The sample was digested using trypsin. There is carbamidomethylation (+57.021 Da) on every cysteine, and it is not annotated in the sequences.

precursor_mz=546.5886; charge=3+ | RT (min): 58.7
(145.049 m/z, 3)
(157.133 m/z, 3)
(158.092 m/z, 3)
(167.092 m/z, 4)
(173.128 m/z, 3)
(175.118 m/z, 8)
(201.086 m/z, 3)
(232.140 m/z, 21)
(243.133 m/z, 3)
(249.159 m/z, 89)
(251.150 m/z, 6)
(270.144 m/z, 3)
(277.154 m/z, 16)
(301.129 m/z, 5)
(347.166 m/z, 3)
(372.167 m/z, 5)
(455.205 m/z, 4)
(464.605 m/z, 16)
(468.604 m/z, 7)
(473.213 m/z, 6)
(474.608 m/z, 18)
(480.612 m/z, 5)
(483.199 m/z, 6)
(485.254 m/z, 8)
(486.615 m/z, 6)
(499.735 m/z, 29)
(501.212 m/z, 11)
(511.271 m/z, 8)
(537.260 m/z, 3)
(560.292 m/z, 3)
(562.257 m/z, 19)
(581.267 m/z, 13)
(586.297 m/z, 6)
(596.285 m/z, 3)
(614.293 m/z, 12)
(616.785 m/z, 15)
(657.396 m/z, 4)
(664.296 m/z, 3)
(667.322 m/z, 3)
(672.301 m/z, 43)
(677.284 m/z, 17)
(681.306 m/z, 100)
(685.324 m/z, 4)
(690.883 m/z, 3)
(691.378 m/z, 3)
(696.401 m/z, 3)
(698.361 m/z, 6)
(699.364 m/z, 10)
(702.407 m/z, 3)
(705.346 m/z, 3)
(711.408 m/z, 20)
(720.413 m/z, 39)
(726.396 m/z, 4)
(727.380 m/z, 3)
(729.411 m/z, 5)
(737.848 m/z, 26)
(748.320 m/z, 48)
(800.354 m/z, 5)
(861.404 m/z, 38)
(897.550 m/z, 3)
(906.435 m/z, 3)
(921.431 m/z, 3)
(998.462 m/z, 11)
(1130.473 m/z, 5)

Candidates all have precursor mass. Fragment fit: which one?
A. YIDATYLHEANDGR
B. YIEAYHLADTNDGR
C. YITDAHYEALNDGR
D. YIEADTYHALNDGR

Result: B, YIEAYHLADTNDGR. b and y ions matched to peaks: 6 for A, 14 for B, 6 for C and 8 for D.

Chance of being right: 0.99
Peak identities:
mz,ion
158.092,y1-NH3
175.118,y1
201.086,int(EA)
232.140,y2
243.133,int(IE)
249.159,a2
251.150,int(HL)
277.154,b2
301.129,int(YH)
347.166,y3
372.167,int(AYH)
499.735,y9²⁺
501.212,int(EAYH)
562.257,y5
581.267,y10²⁺
616.785,y11²⁺
672.301,y12-H2O²⁺
677.284,y6
681.306,y12²⁺
737.848,y13²⁺
748.320,y7
861.404,y8
998.462,y9